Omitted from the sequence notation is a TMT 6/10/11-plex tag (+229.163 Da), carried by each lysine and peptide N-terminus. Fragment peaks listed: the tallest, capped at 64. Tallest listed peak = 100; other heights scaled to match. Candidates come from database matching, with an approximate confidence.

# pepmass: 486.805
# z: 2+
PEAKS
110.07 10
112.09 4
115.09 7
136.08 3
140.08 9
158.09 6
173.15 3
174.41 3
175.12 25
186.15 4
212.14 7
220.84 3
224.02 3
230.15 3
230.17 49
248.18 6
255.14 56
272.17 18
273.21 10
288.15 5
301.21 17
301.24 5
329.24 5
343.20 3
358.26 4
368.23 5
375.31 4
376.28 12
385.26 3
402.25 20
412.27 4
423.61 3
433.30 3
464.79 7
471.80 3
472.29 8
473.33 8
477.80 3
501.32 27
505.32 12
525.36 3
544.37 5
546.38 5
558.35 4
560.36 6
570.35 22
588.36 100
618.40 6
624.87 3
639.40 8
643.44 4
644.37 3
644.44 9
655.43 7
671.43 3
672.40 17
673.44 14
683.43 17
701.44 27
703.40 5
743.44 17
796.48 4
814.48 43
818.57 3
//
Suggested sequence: ATVSLPR
Confidence: uncertain
Alternative assignments: ATSVLPR, outside chance
Measured neutral mass: 971.595 Da
Peak labels, taking the likeliest candidate: 588.36: b4+, 255.14: y2-NH3+, 230.17: whole tag, 701.44: b5+, 501.32: b3+, 175.12: y1+, 570.35: b4-H2O+, 402.25: b2+, 272.17: y2+, 672.40: y6+, 301.21: b1+, 683.43: b5-H2O+, 673.44: a5+, 273.21: a1+, 473.33: a3+, 472.29: y4+, 158.09: y1-NH3+, 560.36: a4+, 288.15: int. TVS, 368.23: y3-NH3+, 112.09: imm R-NH3, 385.26: y3+, 477.80: p-H2O++

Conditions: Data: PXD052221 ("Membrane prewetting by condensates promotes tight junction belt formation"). The material is from Canis lupus familiaris. Recorded for this sample: strain: MDCK-II. Digestion of the proteins employed trypsin. The mass spectrometer was Orbitrap Fusion Lumos.